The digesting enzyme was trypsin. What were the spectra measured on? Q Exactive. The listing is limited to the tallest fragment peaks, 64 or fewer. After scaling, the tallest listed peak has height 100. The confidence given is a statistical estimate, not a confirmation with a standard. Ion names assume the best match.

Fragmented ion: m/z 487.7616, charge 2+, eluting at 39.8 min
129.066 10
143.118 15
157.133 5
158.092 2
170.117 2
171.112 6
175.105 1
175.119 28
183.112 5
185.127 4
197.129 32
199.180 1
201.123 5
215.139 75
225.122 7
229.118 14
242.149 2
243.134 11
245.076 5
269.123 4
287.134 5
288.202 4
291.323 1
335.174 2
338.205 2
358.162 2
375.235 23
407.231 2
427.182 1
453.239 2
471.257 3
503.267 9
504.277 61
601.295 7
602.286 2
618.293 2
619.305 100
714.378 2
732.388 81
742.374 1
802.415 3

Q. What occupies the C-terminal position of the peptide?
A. Arginine [R].

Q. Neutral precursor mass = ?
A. The m/z less the proton mass (1.00728), all multiplied by 2, is 973.509 Da.

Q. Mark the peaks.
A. 175.12 -> y1 | 288.20 -> y2 | 375.24 -> y3 | 504.28 -> y4 | 619.31 -> y5 | 732.39 -> y6 | 243.13 -> b2 | 158.09 -> y1-NH3 | 601.30 -> y5-H2O | 714.38 -> y6-H2O | 225.12 -> b2-H2O | 338.21 -> b3-H2O | 453.24 -> b4-H2O | 215.14 -> a2 | 183.11 -> int(SL-H2O) | 201.12 -> int(SL) | 229.12 -> int(LD) | 245.08 -> int(DE) | 358.16 -> int(LDE)

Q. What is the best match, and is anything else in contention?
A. EILDESLR
Confidence: 99%

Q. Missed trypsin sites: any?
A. No missed cleavages.

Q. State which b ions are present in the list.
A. b2.